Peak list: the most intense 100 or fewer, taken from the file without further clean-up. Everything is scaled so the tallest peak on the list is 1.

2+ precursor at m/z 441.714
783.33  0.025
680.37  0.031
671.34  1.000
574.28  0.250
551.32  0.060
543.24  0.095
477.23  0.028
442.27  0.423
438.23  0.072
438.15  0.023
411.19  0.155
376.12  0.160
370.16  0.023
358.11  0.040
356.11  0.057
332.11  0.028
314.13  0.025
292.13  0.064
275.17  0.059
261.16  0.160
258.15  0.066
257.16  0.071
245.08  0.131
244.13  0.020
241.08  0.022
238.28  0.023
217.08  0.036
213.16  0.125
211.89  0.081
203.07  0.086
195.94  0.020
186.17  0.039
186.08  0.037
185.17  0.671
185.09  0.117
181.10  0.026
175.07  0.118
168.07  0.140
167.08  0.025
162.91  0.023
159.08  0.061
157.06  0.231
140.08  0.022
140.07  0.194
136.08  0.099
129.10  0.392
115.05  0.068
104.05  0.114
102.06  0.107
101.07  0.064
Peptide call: SDELYQK
Probability: 0.90
Matched intensity: 21%; Bond coverage: 4 of 6; Observed mass: 881.413 Da; Stretches of unproven order: S1-D2, Q6-K7
Identified fragments:
  101.07 immonium Q
  102.06 immonium E
  129.10 y1-H2O
  136.08 immonium Y
  175.07 a2
  203.07 b2
  257.16 y2-H2O
  258.15 y2-NH3
  275.17 y2
  332.11 b3
  438.23 y3
  551.32 y4
  680.37 y5

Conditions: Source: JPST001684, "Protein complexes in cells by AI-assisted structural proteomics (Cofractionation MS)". Species of origin: Bacillus subtilis subsp. subtilis str. 168. Sample conditions: strain: 168. Digestion of the proteins employed trypsin. Which instrument? Q Exactive.